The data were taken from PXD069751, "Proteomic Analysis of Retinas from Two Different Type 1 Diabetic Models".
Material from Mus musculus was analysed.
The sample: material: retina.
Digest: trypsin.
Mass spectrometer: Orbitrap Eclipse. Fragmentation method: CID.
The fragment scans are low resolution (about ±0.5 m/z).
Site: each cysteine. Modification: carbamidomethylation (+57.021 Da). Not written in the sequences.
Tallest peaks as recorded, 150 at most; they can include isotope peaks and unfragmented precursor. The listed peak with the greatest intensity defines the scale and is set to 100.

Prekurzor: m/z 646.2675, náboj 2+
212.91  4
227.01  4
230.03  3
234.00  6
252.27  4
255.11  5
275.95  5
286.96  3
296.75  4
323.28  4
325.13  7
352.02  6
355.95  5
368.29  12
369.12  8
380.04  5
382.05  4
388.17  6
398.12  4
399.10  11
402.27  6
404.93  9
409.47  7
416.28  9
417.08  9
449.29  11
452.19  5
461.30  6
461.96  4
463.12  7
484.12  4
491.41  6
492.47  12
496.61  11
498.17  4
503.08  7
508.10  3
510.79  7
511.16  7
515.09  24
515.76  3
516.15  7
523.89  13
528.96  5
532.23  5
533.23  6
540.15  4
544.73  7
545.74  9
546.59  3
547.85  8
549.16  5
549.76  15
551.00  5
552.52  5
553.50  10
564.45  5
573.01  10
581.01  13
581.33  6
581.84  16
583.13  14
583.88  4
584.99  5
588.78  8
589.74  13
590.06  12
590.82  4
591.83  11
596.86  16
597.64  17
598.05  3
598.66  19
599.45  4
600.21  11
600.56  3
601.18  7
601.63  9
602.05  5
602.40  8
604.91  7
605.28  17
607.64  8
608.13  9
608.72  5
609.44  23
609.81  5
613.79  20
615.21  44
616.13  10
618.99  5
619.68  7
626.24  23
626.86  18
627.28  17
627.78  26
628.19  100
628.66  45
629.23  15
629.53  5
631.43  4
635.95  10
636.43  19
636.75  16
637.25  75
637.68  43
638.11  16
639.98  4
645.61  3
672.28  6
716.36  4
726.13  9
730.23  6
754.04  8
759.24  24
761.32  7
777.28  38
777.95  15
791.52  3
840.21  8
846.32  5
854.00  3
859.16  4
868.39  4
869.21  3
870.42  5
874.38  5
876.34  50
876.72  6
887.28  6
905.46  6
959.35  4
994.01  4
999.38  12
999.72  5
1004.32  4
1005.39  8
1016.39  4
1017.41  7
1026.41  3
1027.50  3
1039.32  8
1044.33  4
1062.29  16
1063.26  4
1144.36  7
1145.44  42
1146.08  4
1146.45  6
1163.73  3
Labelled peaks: 533.23 y4, 777.28 y6 +ED, 876.34 y7 +V, 1005.39 y8 +E, 1062.29 y9 +G, 588.78 y10(2+) +N, 230.03 b2 +DN, 286.96 b3 +G, 515.09 b5 +EV, 759.24 b7 +ED, 887.28 b8 +Q, 1016.39 b9 +E, 1145.44 b10 +E, 212.91 b2-NH3, 398.12 b4-H2O, 399.10 b4-NH3, 498.17 b5-NH3, 626.24 b6-H2O, 999.38 b9-NH3, 637.25 p-H2O(2+), 1063.26 y9 isotope
Possible sequences:
1. DNGEVEDQEEK | 99%
Chemical formula: C50H78N14O26
Share of listed intensity explained: 23%
Protein match: SRSF protein kinase 2 (Srpk2, O54781)
Species: Mus musculus
Observed mass: 1290.520 Da